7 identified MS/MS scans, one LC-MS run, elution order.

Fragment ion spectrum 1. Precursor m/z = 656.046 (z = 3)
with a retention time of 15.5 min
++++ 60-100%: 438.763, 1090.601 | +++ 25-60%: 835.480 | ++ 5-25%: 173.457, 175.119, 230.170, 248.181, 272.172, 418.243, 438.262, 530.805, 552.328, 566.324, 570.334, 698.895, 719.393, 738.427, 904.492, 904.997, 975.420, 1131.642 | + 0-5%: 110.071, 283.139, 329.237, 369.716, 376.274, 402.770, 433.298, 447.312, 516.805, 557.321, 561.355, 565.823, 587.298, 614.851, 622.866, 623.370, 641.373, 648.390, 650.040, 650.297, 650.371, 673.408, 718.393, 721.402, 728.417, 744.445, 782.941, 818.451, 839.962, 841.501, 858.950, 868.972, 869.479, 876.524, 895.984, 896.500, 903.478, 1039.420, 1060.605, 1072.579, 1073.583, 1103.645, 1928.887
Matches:
1) (tmt)-SSK(tmt)DPSAPPAPANLR: confident, 99%
Matched peaks: 175.12: y1 | 230.17: cleaved tag | 283.14: int(PAN) | 369.72: y7²⁺ | 418.24: y8²⁺ | 438.76: b4²⁺ | 530.81: b6²⁺ | 557.32: b7-H2O²⁺ | 566.32: b7²⁺ | 570.33: y5 | 614.85: b8²⁺ | 641.37: y6 | 650.04: p-H2O³⁺ | 650.37: p-NH3³⁺ | 698.90: b10²⁺ | 721.40: y7-NH3 | 738.43: y7 | 782.94: b12²⁺ | 818.45: y8-NH3 | 835.48: y8 | 839.96: b13²⁺ | 876.52: b4 | 896.50: b14²⁺ | 1060.61: b6 | 1073.58: y11-NH3 | 1090.60: y11 | 1103.65: a7 | 1131.64: b7

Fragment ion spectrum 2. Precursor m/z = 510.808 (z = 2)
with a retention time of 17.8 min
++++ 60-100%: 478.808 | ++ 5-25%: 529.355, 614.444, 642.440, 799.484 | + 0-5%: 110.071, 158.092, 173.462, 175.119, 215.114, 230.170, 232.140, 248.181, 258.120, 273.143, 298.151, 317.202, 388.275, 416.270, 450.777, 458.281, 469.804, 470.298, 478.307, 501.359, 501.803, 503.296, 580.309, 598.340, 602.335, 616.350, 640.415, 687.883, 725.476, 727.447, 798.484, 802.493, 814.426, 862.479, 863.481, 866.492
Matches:
1) (tmt)-SVLIM(ox)GR: fairly confident, 90%
Matched peaks: 158.09: y1-NH3 | 175.12: y1 | 215.11: y2-NH3 | 230.17: cleaved tag | 232.14: y2 | 317.20: b1 | 388.28: a2 | 416.27: b2 | 478.81: p-CH4SO²⁺ | 501.36: a3 | 501.80: p-H2O²⁺ | 529.36: b3 | 614.44: a4 | 640.42: y6-CH4SO | 642.44: b4 | 725.48: b5-CH4SO

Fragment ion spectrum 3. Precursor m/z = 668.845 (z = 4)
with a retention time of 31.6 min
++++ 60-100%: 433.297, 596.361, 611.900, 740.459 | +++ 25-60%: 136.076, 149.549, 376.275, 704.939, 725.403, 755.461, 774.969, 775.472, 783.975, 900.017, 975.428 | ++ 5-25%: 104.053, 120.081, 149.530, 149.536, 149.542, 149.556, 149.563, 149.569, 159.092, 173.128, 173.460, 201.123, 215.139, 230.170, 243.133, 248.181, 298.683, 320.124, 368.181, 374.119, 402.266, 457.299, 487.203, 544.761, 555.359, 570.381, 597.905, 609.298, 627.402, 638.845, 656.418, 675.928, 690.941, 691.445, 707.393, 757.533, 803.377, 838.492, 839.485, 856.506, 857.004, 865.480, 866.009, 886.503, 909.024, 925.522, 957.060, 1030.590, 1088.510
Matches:
1) (tmt)-QVLGQMVIDEELLGDGHSYSPR: fairly confident, 90%
Matched peaks: 104.05: immonium M | 136.08: immonium Y | 230.17: cleaved tag | 457.30: b2 | 544.76: y10²⁺ | 570.38: b3 | 609.30: y5 | 627.40: b4 | 755.46: b5 | 803.38: y7 | 886.50: b6 | 975.43: y9 | 1088.51: y10

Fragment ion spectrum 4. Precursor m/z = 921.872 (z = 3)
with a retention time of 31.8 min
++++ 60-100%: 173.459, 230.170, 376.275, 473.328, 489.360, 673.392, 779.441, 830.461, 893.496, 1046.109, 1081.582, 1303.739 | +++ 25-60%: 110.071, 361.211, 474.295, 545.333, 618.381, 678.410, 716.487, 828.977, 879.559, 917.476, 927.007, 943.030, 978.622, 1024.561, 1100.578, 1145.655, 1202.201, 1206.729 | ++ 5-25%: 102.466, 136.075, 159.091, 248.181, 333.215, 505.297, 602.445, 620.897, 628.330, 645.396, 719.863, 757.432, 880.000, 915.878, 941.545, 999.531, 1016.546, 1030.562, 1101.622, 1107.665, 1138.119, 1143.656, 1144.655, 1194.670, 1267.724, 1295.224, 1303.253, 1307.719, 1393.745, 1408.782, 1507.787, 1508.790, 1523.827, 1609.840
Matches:
1) (tmt)-MLAQPLK(tmt)DSDVEVYNIIK(tmt): confident, 99%
Matched peaks: 136.08: immonium Y | 230.17: cleaved tag | 333.22: a1 | 361.21: b1 | 376.28: y1 | 474.30: b2 | 489.36: y2 | 545.33: b3 | 602.45: y3 | 620.90: b7²⁺ | 645.40: a4 | 673.39: b4 | 678.41: b8²⁺ | 716.49: y4 | 779.44: b10²⁺ | 828.98: b11²⁺ | 879.56: y5 | 893.50: b12²⁺ | 943.03: b13²⁺ | 978.62: y6 | 1024.56: b14²⁺ | 1046.11: y14²⁺ | 1081.58: b15²⁺ | 1101.62: y15-NH3²⁺ | 1107.67: y7 | 1138.12: b16²⁺ | 1145.66: y16²⁺ | 1194.67: b17²⁺ | 1202.20: y17²⁺ | 1206.73: y8 | 1303.74: y9-H2O | 1408.78: y10 | 1523.83: y11
Apparently also in the isolation window: (tmt)-FQLPDWHTNSYLLSTNAQLQR, 3+, precursor 921.15. Ions: 505.30: b2 | 618.38: b3 | 830.46: b5 | 917.48: y8 | 1016.55: b6 | 1030.56: y9 | 1143.66: y10 | 1393.75: y12 | 1507.79: y13

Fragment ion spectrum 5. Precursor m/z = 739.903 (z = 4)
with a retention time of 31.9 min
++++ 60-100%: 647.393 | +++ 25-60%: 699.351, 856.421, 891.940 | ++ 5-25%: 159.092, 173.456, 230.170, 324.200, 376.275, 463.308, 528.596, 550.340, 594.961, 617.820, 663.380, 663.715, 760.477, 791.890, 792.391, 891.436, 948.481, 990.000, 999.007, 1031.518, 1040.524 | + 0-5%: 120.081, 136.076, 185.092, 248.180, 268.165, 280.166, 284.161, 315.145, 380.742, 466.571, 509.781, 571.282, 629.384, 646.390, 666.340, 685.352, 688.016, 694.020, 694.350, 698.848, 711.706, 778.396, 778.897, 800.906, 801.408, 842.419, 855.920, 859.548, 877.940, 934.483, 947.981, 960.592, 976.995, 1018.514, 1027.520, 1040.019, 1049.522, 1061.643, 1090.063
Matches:
1) (tmt)-DNSK(tmt)DSEYWQALTTVIPSSK(tmt): confident, 99%
Matched peaks: 136.08: immonium Y | 159.09: immonium W | 185.09: int(PS) | 230.17: cleaved tag | 315.15: int(WQ) | 324.20: y4²⁺ | 376.28: y1 | 380.74: y5²⁺ | 463.31: y2 | 509.78: b5²⁺ | 550.34: y3 | 617.82: b7²⁺ | 629.38: y4-H2O | 647.39: y4 | 699.35: b8²⁺ | 760.48: y5 | 792.39: b9²⁺ | 856.42: b10²⁺ | 859.55: y6 | 891.94: b11²⁺ | 948.48: b12²⁺ | 960.59: y7 | 990.00: b13-H2O²⁺ | 999.01: b13²⁺ | 1040.52: b14-H2O²⁺ | 1049.52: b14²⁺ | 1061.64: y8 | 1090.06: b15-H2O²⁺

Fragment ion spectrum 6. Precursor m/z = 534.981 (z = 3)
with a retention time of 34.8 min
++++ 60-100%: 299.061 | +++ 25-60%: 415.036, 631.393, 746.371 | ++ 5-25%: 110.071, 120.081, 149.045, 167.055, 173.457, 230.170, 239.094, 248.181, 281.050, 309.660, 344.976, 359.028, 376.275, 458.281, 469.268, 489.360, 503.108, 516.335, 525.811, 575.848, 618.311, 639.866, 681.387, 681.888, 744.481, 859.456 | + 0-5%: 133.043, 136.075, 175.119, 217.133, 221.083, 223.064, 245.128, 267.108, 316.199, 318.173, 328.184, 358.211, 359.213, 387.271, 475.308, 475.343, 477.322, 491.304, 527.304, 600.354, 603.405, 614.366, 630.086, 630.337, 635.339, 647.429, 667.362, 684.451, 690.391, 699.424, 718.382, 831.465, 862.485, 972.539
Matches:
1) (tmt)-EVC(cam)QLLPFLVR: confident, 99%
Matched peaks: 120.08: immonium F | 133.04: immonium C(cam) | 175.12: y1 | 230.17: cleaved tag | 316.20: y5²⁺ | 358.21: int(LPF) | 359.21: b1 | 387.27: y3 | 458.28: b2 | 614.37: y5-NH3 | 618.31: b3 | 631.39: y5 | 744.48: y6 | 746.37: b4 | 831.47: a5 | 859.46: b5 | 972.54: b6

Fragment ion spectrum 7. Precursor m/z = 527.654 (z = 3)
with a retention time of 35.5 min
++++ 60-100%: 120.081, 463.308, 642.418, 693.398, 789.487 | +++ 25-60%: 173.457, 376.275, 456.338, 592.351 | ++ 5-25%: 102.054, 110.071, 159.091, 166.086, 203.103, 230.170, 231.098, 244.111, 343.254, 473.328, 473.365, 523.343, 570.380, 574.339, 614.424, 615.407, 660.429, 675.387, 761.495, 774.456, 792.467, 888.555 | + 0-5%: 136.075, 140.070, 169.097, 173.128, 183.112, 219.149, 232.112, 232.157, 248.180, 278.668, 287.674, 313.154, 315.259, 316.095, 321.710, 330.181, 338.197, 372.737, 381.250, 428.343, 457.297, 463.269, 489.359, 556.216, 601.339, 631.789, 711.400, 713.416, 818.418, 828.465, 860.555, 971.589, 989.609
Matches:
1) (tmt)-LLWFVTESK(tmt): confident, 99%
Matched peaks: 102.05: immonium E | 120.08: immonium F | 159.09: immonium W | 203.10: int(TE-CO) | 230.17: cleaved tag | 231.10: int(TE) | 232.16: y2²⁺ | 287.67: y3-H2O²⁺ | 315.26: a1 | 338.20: y4-H2O²⁺ | 343.25: b1 | 376.28: y1 | 428.34: a2 | 456.34: b2 | 463.31: y2 | 574.34: y3-H2O | 592.35: y3 | 614.42: a3 | 642.42: b3 | 675.39: y4-H2O | 693.40: y4 | 761.50: a4 | 774.46: y5-H2O | 789.49: b4 | 792.47: y5 | 860.56: a5 | 888.56: b5 | 971.59: b6-H2O | 989.61: b6

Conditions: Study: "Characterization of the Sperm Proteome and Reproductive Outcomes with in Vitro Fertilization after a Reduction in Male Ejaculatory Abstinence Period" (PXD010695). Sample source (organism): Homo sapiens. Experimental condition: material: sperm from semen; clinical group: normal. Digestion was done with trypsin. Instrument: Orbitrap Fusion; fragmentation: HCD.